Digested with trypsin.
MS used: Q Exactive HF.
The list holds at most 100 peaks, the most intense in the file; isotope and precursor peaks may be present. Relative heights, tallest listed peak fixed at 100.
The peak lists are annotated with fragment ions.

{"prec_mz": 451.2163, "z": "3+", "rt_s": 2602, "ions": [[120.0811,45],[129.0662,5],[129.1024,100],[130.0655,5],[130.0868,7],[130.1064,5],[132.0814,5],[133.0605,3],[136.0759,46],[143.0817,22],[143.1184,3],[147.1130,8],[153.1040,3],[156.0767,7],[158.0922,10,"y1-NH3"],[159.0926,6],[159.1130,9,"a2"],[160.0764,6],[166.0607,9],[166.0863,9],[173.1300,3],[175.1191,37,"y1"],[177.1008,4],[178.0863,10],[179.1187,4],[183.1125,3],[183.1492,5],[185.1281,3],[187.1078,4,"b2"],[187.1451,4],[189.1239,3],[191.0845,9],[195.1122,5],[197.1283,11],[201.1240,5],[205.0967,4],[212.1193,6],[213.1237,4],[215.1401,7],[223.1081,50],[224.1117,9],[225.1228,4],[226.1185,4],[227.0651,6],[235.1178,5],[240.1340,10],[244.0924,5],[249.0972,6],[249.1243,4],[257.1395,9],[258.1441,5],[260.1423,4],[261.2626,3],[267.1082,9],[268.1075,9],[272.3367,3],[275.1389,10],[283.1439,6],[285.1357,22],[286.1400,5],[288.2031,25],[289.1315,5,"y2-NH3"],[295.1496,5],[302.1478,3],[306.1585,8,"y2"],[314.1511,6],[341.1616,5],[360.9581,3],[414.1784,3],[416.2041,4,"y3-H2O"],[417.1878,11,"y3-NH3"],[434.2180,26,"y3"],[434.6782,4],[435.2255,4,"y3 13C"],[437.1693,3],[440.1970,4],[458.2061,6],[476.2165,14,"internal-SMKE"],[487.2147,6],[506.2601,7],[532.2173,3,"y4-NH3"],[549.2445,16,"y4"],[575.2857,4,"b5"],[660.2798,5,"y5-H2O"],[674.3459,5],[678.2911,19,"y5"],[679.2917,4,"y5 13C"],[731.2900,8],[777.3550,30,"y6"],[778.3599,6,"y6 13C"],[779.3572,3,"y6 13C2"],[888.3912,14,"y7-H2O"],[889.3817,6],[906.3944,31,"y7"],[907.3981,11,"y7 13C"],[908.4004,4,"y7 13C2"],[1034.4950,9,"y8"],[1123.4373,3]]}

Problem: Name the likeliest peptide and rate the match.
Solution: VSMKEVEDQMR
Posterior probability: 0.99

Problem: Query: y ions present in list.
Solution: y1, y2, y3, y4, y5, y6, y7 and y8.

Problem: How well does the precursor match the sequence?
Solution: Since the calculated m/z is 451.2163, the error works out to -0.1 ppm.